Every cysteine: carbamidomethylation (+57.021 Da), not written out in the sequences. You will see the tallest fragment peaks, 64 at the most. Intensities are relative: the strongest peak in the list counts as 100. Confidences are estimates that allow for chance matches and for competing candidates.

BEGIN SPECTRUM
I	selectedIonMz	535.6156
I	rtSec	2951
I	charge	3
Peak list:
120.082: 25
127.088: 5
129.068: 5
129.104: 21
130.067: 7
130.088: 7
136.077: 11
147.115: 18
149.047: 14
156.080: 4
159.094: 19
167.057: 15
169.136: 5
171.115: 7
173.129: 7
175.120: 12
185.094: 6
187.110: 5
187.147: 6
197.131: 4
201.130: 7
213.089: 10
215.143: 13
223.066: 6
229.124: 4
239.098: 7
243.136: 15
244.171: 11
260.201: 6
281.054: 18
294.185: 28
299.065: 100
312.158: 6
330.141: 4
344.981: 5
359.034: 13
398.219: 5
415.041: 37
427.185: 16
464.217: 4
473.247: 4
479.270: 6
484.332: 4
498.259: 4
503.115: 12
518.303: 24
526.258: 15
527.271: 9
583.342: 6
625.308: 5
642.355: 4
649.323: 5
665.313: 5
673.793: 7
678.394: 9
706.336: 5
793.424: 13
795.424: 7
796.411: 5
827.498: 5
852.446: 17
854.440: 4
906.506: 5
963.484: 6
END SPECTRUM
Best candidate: VPDVDVQGPDWHLK, probability 99%
Modified residues: none
Formula: C73H109N19O22
Precursor mass error: +15.9 ppm
Bond coverage: 8 of 13
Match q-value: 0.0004
Protein: Neuroblast differentiation-associated protein AHNAK (AHNAK, Q09666)
Protein's organism: Homo sapiens
Neutral mass: 1603.825 Da
Specificity: one end was not made by the enzyme
Fragment annotation: y1-H2O (129.104); y1-NH3 (130.088); y1 (147.115); imm(W) (159.094); a2 (169.136); b2 (197.131); y2 (260.201); b3 (312.158); y6^2 (398.219); a5 (498.259); b5 (526.258); y4 (583.342); y6 (795.424); y7 (852.446); y8-NH3 (963.484)

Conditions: Material from Homo sapiens was analysed. Sample details: strain: HK-2; material: cells; treatment: sodium oxalate. Proteins were subjected to digestion with trypsin. Spectra were recorded on Q Exactive using HCD fragmentation.